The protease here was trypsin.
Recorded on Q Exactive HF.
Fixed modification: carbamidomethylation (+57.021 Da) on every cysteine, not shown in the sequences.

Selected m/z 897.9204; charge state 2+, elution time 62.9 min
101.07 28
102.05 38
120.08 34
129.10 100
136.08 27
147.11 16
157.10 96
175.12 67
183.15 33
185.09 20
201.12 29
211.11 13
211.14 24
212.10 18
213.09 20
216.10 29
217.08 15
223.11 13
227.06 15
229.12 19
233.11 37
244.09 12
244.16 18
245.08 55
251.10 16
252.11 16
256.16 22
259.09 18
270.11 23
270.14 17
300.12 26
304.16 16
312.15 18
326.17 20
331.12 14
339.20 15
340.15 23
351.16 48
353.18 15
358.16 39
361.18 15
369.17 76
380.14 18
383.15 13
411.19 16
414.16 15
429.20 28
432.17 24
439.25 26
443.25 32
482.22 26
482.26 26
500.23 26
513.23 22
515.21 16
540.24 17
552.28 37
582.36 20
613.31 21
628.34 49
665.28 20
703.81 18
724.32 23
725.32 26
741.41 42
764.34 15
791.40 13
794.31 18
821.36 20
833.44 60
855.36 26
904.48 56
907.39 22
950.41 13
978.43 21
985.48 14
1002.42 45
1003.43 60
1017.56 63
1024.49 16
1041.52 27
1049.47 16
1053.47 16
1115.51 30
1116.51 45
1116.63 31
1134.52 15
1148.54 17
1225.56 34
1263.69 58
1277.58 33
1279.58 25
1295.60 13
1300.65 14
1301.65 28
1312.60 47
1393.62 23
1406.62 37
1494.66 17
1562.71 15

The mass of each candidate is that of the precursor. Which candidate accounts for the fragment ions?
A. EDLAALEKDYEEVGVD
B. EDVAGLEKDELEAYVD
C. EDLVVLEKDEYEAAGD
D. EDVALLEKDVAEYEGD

It is A, EDLAALEKDYEEVGVD.

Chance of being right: 0.99
Interpreted peaks: {"b2": 245.08, "b3": 358.16, "a1": 102.05, "b12": 1406.62, "y2": 233.11, "b11": 1277.58, "b4": 429.20, "imm. Y": 136.08, "b5-H2O": 482.22, "b5": 500.23, "b3-H2O": 340.15, "b6": 613.31, "b12^2+": 703.81, "b10": 1148.54, "y9": 1053.47, "b4-H2O": 411.19, "a2": 217.08, "b2-H2O": 227.06, "b14": 1562.71, "b9": 985.48, "y11": 1295.60}